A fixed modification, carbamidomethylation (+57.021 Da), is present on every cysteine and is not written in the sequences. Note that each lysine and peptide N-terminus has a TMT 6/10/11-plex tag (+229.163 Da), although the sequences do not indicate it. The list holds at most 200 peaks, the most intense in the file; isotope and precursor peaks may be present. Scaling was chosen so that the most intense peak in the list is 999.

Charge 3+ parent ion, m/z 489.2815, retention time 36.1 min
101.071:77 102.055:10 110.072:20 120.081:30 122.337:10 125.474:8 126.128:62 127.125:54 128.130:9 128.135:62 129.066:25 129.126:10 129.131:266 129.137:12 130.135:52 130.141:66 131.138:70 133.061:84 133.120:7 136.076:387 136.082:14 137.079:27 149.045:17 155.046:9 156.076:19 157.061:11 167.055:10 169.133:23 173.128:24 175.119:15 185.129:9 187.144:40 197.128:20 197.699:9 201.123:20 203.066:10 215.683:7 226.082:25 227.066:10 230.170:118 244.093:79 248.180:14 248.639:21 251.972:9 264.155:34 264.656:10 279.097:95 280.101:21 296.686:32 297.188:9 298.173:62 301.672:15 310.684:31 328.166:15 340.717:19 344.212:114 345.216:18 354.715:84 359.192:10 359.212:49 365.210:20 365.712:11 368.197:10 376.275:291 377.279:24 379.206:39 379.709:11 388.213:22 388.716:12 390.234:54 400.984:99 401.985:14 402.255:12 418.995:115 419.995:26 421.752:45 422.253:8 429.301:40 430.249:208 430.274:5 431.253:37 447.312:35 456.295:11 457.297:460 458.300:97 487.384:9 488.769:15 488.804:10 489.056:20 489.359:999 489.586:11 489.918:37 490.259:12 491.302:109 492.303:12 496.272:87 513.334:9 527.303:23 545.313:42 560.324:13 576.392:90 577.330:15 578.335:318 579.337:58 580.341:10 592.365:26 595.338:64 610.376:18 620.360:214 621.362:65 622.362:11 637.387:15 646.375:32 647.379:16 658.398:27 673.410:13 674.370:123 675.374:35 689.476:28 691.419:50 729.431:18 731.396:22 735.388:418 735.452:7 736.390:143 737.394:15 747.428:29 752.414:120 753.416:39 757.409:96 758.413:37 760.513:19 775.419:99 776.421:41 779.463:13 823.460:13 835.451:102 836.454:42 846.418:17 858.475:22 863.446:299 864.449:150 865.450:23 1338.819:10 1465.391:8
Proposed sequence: EAPFTLSDK (0.99)
Modifications: only the fixed ones
Error: -0.2 ppm
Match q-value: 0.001
Observed mass: 1464.823 Da
Fragment assignments: 102.055 (imm(E)) | 120.081 (imm(F)) | 126.128 (reporter ion) | 127.125 (reporter ion) | 128.130 (reporter ion) | 128.135 (reporter ion) | 129.126 (reporter ion) | 129.131 (reporter ion) | 129.137 (reporter ion) | 130.135 (reporter ion) | 130.141 (reporter ion) | 131.138 (reporter ion) | 230.170 (intact tag) | 359.212 (b1) | 376.275 (y1) | 377.279 (y1 13C) | 402.255 (a2) | 430.249 (b2) | 431.253 (b2 13C) | 491.302 (y2) | 492.303 (y2 13C) | 527.303 (b3) | 545.313 (y8-H2O++) | 560.324 (y3-H2O) | 578.335 (y3) | 579.337 (y3 13C) | 580.341 (y3 13C2) | 646.375 (a4) | 647.379 (a4 13C) | 673.410 (y4-H2O) | 674.370 (b4) | 675.374 (b4 13C) | 691.419 (y4) | 747.428 (a5) | 757.409 (b5-H2O) | 758.413 (b5-H2O 13C) | 775.419 (b5) | 776.421 (b5 13C)
Probable second peptide in the scan: EHVLALSLK/3 at m/z 489.98, with 489.359 (y2) | 496.272 (b2) | 576.392 (y3) | 595.338 (b3) | 689.476 (y4) | 760.513 (y5) | 779.463 (b5)

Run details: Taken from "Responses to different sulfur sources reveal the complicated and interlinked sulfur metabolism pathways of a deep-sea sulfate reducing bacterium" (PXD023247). Sample source (organism): Oceanidesulfovibrio marinus. Peptides were produced with trypsin as the protease. The measurements used Q Exactive Plus as the mass spectrometer and HCD for fragmentation.